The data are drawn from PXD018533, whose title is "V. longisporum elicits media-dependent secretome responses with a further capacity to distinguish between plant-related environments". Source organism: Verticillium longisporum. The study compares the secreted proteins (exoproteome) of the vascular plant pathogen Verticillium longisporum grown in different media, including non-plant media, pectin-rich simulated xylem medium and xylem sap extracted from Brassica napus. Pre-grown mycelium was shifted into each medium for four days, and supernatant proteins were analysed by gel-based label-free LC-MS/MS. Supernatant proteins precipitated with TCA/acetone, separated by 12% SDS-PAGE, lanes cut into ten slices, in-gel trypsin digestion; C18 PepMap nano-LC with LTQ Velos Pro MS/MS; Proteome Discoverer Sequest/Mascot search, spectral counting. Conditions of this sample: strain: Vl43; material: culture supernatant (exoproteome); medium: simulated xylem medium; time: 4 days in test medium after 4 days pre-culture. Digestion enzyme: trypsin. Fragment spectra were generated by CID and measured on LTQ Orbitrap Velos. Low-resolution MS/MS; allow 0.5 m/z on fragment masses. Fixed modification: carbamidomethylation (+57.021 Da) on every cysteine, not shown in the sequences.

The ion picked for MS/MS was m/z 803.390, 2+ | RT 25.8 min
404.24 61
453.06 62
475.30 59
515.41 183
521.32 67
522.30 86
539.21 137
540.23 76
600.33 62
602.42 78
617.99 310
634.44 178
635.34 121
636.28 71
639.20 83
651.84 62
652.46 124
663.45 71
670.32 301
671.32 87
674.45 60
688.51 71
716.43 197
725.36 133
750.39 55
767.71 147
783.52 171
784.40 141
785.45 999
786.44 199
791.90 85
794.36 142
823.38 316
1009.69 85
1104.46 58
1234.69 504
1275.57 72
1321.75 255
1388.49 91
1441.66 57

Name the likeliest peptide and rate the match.
GVQSPQSVCCTALAK
Certainty: 0.99

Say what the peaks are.
- 1234.69: y11
- 823.38: y7
- 617.99: y11++
- 1321.75: y12
- 716.43: y13-H2O++
- 783.52: b8
- 794.36: parent-H2O++
- 725.36: y13++
- 652.46: y12-H2O++
- 1388.49: b13
- 1009.69: y9
- 1275.57: b12
- 663.45: y6
- 453.06: y8-H2O++
- 1441.66: b14-H2O

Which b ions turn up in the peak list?
b8, b12 and b13.

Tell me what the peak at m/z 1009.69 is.
m/z 1009.69 is y9: the last 9 residues (SVCCTALAK), charge 1+.

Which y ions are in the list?
y6, y7, y9, y11, y12 and y13.

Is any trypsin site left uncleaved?
It has none.